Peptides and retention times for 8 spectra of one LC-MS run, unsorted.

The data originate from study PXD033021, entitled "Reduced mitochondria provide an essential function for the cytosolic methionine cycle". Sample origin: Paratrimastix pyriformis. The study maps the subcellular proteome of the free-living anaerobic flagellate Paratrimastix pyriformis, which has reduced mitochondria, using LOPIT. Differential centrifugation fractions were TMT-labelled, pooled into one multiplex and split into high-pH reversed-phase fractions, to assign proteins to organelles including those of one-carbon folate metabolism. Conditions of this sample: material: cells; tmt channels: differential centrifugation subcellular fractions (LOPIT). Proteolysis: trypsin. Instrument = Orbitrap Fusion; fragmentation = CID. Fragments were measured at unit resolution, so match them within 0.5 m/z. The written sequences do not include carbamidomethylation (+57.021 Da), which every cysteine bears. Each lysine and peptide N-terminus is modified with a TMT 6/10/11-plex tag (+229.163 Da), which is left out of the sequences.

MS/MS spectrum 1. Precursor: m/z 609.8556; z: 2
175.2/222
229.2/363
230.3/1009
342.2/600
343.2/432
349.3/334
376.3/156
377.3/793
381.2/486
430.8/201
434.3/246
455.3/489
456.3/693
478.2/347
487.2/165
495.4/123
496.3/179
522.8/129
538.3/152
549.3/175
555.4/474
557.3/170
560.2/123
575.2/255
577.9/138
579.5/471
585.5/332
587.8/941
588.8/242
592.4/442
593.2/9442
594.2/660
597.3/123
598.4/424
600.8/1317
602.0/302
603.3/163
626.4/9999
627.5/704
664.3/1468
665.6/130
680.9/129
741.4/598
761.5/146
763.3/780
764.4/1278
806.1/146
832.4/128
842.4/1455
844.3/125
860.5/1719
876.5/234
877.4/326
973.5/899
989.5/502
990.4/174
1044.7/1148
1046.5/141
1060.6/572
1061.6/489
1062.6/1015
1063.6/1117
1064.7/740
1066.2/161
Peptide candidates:
  FTDAPVLAR	secure
Ions assigned: 175.2 y1; 555.4 y5; 626.4 y6; 741.4 y7; 377.3 b1; 478.2 b2; 593.2 b3; 664.3 b4; 860.5 b6; 973.5 b7; 1044.7 b8; 229.2 y2-NH3; 342.2 y3-NH3; 575.2 b3-H2O; 349.3 a1; 842.4 y8 or b6-H2O; 600.8 precursor-H2O++; 594.2 b3 iso1; 627.5 y6 iso1
RT: 91.3 min

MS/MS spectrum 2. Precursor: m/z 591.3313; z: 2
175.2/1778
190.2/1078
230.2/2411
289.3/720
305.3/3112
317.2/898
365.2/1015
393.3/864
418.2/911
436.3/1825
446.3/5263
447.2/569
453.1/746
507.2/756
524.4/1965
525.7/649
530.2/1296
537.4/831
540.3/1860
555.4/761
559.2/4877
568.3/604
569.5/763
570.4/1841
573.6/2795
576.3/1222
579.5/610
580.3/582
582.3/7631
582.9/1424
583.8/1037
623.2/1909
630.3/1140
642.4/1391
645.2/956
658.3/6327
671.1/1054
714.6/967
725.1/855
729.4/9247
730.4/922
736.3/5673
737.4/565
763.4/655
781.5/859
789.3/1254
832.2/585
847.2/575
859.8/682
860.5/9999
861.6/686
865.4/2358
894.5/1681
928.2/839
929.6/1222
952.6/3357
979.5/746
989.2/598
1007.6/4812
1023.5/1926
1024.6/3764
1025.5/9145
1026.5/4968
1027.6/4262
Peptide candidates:
  SELVAMFR	secure
Ions assigned: 175.2 y1; 453.1 y3; 524.4 y4; 623.2 y5; 736.3 y6; 865.4 y7; 317.2 b1; 446.3 b2; 559.2 b3; 658.3 b4; 729.4 b5; 860.5 b6; 1007.6 b7; 507.2 y4-NH3; 289.3 a1; 418.2 a2; 979.5 a7; 582.3 precursor-H2O++; 447.2 b2 iso1; 730.4 b5 iso1; 737.4 y6 iso1; 861.6 b6 iso1
RT: 107.5 min

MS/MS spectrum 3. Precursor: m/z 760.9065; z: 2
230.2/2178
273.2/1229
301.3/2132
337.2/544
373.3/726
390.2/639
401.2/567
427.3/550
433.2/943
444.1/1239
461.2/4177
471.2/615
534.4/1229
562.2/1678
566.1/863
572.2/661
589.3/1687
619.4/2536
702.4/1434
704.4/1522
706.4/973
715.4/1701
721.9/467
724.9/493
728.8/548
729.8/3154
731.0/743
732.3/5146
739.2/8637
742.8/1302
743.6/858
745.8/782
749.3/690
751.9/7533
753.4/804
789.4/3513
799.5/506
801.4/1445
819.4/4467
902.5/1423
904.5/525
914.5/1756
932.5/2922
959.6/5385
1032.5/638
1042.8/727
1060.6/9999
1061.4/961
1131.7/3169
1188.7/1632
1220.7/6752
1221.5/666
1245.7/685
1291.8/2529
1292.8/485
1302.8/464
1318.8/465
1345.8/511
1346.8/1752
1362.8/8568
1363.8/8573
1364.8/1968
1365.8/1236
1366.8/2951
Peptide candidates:
  ACTGLSLQAGGTR	secure
Ions assigned: 390.2 y4; 589.3 y6; 702.4 y7; 789.4 y8; 902.5 y9; 959.6 y10; 1060.6 y11; 1220.7 y12; 301.3 b1; 562.2 b3; 619.4 b4; 732.3 b5; 819.4 b6; 932.5 b7; 1131.7 b9; 1188.7 b10; 1245.7 b11; 1346.8 b12; 373.3 y4-NH3; 715.4 b5-NH3; 801.4 b6-H2O; 914.5 b7-H2O; 273.2 a1; 433.2 a2; 534.4 a3; 704.4 a5; 904.5 a7; 1032.5 a8; 1318.8 a12; 461.2 y5 or b2; 751.9 precursor-H2O++; 1221.5 y12 iso1
RT: 69.3 min

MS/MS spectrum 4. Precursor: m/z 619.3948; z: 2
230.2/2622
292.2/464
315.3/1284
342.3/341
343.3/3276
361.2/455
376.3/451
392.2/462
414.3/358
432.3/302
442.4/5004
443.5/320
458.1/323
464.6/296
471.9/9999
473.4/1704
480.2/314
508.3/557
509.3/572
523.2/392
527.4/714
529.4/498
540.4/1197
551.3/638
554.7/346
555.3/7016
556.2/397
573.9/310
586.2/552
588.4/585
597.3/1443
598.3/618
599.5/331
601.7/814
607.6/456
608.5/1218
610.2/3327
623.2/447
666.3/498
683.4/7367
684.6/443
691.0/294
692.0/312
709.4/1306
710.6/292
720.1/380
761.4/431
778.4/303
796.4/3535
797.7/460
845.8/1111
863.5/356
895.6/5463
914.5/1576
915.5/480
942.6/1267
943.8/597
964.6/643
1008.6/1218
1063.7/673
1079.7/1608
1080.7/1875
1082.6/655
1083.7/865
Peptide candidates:
  LVLPGPGTVR	secure
Ions assigned: 432.3 y4; 529.4 y5; 586.2 y6; 683.4 y7; 342.3 y7++; 796.4 y8; 895.6 y9; 343.3 b1; 442.4 b2; 555.3 b3; 709.4 b5; 863.5 b7; 964.6 b8; 1063.7 b9; 666.3 y7-NH3; 315.3 a1; 527.4 a3; 610.2 precursor-H2O++; 443.5 b2 iso1; 556.2 b3 iso1; 710.6 b5 iso1
RT: 98.6 min

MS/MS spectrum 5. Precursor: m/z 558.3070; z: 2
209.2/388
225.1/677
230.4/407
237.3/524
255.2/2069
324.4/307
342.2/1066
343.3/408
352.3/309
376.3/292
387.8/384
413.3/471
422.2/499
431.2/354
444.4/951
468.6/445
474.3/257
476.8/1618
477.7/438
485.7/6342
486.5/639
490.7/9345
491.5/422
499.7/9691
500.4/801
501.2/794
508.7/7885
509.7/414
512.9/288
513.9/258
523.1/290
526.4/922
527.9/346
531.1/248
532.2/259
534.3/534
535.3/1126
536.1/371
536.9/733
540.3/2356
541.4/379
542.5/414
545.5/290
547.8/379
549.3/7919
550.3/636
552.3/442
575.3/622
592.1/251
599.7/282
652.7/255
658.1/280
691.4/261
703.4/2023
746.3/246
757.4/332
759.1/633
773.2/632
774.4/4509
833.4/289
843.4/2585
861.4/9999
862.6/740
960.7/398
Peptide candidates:
  LTMQASHV	secure
Ions assigned: 255.2 y2; 342.2 y3; 343.3 b1; 444.4 b2; 575.3 b3; 703.4 b4; 774.4 b5; 861.4 b6; 499.7 b7++; 523.1 y5-H2O; 757.4 b5-NH3; 843.4 b6-H2O; 549.3 precursor-H2O++; 862.6 b6 iso1
RT: 68.7 min

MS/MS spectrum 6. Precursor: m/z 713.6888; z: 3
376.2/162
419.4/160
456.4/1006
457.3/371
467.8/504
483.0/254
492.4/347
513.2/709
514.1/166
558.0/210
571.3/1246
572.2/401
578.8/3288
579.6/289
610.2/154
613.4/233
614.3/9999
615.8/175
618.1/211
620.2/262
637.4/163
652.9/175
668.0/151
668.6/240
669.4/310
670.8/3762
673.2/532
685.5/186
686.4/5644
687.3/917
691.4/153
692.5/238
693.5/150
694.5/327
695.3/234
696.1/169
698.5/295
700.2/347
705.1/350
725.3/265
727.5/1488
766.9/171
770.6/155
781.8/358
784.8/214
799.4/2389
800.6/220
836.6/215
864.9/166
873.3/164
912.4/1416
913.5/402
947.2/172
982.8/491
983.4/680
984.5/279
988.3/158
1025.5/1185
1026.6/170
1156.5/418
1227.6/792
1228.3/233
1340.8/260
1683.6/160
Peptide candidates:
  FMEDCIMALLDDPLAR	secure
Ions assigned: 456.4 y4; 571.3 y5; 686.4 y6; 799.4 y7; 492.4 y9++; 558.0 y10++; 694.5 y12++; 912.4 b5; 1025.5 b6; 1156.5 b7; 578.8 b7++; 670.8 b9++; 727.5 b10++; 669.4 y6-NH3; 614.3 y11++ or b8++; 457.3 y4 iso1; 572.2 y5 iso1; 687.3 y6 iso1; 800.6 y7 iso1; 913.5 b5 iso1; 1026.6 b6 iso1
RT: 179.9 min

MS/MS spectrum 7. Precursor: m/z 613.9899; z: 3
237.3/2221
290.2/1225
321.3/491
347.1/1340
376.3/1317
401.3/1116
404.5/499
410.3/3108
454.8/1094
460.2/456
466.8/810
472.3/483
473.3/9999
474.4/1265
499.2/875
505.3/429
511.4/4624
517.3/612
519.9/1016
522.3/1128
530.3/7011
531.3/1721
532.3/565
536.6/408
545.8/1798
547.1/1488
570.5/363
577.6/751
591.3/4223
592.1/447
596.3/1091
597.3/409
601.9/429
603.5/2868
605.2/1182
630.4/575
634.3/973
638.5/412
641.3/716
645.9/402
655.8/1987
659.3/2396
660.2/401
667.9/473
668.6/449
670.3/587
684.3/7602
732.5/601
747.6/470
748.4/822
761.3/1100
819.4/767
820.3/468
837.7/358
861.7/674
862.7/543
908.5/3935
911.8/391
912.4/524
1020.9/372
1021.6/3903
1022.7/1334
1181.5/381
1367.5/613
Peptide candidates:
  VWDMFLCEGPK	secure
Ions assigned: 376.3 y1; 473.3 y2; 237.3 y2++; 530.3 y3; 659.3 y4; 819.4 y5; 410.3 y5++; 466.8 y6++; 630.4 b3; 761.3 b4; 908.5 b5; 454.8 b5++; 1021.6 b6; 511.4 b6++; 1181.5 b7; 591.3 b7++; 655.8 b8++; 1367.5 b9; 684.3 b9++; 641.3 y4-H2O; 401.3 y5-H2O++; 474.4 y2 iso1; 531.3 y3 iso1; 660.2 y4 iso1; 820.3 y5 iso1; 1022.7 b6 iso1
RT: 145.4 min

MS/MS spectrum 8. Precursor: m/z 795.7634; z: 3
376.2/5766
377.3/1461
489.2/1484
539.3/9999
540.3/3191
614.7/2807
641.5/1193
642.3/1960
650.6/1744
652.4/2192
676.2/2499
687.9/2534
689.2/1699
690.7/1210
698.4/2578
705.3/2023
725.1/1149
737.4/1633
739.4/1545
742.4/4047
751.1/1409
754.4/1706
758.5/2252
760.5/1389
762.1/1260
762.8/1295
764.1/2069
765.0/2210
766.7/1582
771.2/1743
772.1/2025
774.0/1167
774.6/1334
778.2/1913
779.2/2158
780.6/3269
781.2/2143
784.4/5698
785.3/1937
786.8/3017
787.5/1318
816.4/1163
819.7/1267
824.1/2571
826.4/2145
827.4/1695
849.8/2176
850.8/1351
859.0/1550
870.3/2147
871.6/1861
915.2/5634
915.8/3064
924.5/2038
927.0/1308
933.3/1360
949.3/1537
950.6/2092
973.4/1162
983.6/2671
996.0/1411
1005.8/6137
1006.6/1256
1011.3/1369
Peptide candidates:
  QNLGEVLGGDSLM(+15.99)SSLYK	secure
Ions assigned: 376.2 y1; 539.3 y2; 652.4 y3; 739.4 y4; 826.4 y5; 973.4 y6; 758.5 y12++; 642.3 b4; 870.3 b6; 983.6 b7; 650.6 b11++; 780.6 b13++; 824.1 b14++; 1005.8 b17++; 754.4 b5-NH3; 915.2 b16-H2O++; 377.3 y1 iso1; 540.3 y2 iso1
RT: 126.1 min